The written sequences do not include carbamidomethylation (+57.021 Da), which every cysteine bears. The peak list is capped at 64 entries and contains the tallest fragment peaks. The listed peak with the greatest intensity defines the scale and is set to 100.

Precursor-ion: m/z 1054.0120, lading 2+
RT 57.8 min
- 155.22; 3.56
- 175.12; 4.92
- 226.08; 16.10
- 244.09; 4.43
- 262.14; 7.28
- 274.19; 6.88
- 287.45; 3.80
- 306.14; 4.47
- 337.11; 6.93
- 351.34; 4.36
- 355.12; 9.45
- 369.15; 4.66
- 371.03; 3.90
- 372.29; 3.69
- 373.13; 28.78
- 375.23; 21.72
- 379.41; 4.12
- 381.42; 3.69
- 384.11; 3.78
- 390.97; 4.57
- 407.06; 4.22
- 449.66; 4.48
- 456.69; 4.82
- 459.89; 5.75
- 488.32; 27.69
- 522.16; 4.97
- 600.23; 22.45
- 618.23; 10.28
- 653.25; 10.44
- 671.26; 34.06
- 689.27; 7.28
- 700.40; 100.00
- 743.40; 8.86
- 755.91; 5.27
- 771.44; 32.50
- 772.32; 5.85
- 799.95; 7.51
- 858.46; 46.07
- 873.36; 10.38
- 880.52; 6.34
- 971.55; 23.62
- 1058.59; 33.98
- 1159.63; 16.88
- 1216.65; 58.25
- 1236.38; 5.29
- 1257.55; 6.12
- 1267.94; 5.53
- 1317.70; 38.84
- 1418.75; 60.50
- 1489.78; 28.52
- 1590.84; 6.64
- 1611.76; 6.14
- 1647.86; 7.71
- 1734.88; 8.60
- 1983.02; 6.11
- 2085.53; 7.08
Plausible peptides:
1. (+42.01)-NSESGTATTGTSLSAPDITVR (99%)
PTMs: acetylation on the N-terminus; Bond coverage: 18 of 20; Order not shown by the fragments: N1-S2, P16-D17
Peak annotations:
ion	m/z
y1	175.12
b2-H2O	226.08
b2	244.09
y2	274.19
b3-H2O	355.12
b3	373.13
y3	375.23
y4	488.32
b6-H2O	600.23
b6	618.23
b7-H2O	671.26
b7	689.27
y6	700.40
y7	771.44
b8-H2O	772.32
y8	858.46
b9-H2O	873.36
y9	971.55
y10	1058.59
y11	1159.63
y12	1216.65
y13	1317.70
y14	1418.75
y15	1489.78
y16	1590.84
y17	1647.86
y18	1734.88

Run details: The sample is from Homo sapiens. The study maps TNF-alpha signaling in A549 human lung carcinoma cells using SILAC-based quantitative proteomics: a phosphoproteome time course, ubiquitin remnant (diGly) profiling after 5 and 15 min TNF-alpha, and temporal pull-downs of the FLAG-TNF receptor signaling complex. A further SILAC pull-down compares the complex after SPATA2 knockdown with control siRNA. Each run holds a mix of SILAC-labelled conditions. Sample details: strain: A549; material: cells; treatment: TNF-alpha; extract: FLAG-TNF receptor complex pull-down, in-gel digestion; method: SILAC labelling; fraction: 4. The protease here was trypsin. Fragmentation technique: HCD.